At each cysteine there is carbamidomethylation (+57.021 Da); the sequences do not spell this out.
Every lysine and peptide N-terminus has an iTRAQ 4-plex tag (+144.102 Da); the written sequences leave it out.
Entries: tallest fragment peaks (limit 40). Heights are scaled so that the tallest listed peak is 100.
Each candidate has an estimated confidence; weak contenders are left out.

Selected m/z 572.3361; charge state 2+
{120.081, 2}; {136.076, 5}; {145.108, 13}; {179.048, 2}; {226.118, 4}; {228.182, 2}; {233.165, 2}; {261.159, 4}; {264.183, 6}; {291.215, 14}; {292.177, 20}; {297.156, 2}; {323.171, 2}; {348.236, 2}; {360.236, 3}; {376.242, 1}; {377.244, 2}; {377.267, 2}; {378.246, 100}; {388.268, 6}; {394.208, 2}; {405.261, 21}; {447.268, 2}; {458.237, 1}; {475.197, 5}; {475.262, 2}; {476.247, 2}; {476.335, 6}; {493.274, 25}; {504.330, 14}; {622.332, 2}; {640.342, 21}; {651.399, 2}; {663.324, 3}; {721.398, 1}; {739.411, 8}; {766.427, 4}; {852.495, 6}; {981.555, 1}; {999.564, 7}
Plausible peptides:
#1 FLVFN[+0.9840]SK | 85%
#2 FIVFN[+0.9840]SK | 15%
The I/L forms fit the peaks equally well.
Chemical formula: C50[13C]6H86N10[15N]2O13
Theoretical neutral mass: 1142.6579 Da
Error: -0.2 ppm
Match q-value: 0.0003
Measured neutral mass: 1142.658 Da
Explained peaks for the leading candidate: 120.081 (Imm-F) | 145.108 (whole tag) | 264.183 (a1) | 291.215 (y1) | 292.177 (b1) | 360.236 (y2-H2O) | 377.267 (a2) | 378.246 (y2) | 405.261 (b2) | 475.262 (y3-H2O) | 476.247 (y3-NH3) | 476.335 (a3) | 493.274 (y3) | 504.330 (b3) | 622.332 (y4-H2O) | 640.342 (y4) | 651.399 (b4) | 721.398 (y5-H2O) | 739.411 (y5) | 766.427 (b5) | 852.495 (y6)

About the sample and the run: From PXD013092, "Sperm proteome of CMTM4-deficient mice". The specimen is from Mus musculus. Experimental condition: material: sperm; itraq mix: Cmtm4 knockout and wild type. Protease: trypsin. What were the spectra measured on? Q Exactive.